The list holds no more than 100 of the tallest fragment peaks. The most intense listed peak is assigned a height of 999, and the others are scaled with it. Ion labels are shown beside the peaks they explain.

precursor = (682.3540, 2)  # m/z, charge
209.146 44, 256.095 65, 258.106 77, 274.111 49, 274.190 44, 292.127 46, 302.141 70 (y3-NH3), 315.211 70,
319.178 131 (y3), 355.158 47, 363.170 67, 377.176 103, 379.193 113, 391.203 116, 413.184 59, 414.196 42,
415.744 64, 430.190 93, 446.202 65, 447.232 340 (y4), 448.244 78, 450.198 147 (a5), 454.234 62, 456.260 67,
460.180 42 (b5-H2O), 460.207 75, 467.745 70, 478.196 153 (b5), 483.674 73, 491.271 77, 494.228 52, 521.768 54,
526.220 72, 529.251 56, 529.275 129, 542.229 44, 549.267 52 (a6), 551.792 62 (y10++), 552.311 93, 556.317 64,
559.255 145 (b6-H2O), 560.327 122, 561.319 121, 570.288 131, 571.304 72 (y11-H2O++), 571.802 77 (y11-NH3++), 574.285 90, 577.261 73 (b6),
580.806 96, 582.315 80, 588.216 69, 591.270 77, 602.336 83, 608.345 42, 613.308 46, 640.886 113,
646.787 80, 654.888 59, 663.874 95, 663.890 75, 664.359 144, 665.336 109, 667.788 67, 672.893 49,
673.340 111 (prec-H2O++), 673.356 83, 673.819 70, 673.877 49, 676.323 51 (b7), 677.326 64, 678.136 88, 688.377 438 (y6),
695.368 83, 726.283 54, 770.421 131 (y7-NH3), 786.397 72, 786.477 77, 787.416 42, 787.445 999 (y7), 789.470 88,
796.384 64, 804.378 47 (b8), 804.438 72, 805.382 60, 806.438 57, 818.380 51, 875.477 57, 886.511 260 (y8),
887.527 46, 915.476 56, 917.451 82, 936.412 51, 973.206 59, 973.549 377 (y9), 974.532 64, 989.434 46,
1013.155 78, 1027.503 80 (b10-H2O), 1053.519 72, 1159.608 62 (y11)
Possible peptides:
* GFGQ[+0.9840]SVVQIQGSR [95%]
PTMs: deamidation on Q4; Formula: C58H94N18O20; Theoretical neutral mass: 1362.6892 Da; Precursor mass error: +3.1 ppm; Matched intensity: 41%; Cleavages seen: 9 of 12; Protein: Integrin subunit alpha M (ITGAM, A0AAA9TSI5); Taxon: Bos taurus; Measured neutral mass: 1362.693 Da

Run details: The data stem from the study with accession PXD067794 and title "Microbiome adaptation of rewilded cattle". Sample: Bos taurus. Proteins were digested with trypsin. Spectrometer: timsTOF Pro.